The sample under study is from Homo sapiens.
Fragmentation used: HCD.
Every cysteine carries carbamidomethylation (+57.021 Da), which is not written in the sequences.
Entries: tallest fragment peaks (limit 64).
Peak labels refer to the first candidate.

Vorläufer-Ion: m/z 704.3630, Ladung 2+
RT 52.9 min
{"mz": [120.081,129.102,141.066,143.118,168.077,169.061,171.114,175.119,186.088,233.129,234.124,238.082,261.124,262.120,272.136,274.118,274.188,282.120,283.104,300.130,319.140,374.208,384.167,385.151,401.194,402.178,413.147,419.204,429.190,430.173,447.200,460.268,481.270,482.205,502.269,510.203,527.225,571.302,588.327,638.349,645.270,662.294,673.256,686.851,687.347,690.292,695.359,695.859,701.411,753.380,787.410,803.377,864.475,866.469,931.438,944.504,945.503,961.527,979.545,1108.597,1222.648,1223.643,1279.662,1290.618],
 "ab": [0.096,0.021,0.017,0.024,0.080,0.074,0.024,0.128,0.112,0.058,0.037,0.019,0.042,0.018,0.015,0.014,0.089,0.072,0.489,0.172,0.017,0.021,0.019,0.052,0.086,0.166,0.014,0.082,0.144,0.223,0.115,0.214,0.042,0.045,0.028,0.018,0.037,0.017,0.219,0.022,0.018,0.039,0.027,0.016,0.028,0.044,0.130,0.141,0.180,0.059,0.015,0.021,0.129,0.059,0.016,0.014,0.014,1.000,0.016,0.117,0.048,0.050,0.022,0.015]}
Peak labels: 175.119: y1 +R, 274.188: y2 +V, 460.268: y3 +W, 588.327: y4 +Q, 701.411: y5 +L, 864.475: y6 +Y, 961.527: y7 +P, 481.270: y7++, 1108.597: y8 +F, 1222.648: y9 +N, 1279.662: y10 +G, 186.088: b2 +QG, 300.130: b3 +N, 447.200: b4 +F, 571.302: y4-NH3, 944.504: y7-NH3, 168.077: b2-H2O, 169.061: b2-NH3, 282.120: b3-H2O, 283.104: b3-NH3, 429.190: b4-H2O, 430.173: b4-NH3, 527.225: b5-NH3, 690.292: b6-NH3, 803.377: b7-NH3, 931.438: b8-NH3, 272.136: a3, 419.204: a4, 695.359: parent-H2O++, 233.129: internal PY-CO, 234.124: internal NF-CO, 261.124: internal PY, 262.120: internal NF, 319.140: internal GNF, 374.208: internal PYL, 502.269: internal PYLQ, 787.410: internal PYLQWV, 120.081: imm(F), 695.859: parent-H2O++ M+1, 945.503: y7-NH3 M+1, 1223.643: y9 M+1
Candidate: QGNFPYLQWVR
P(correct): 99%
Modified residues: none; Calculated mass: 1406.7095 Da; Precursor error: +1.4 ppm; Matched intensity: 85%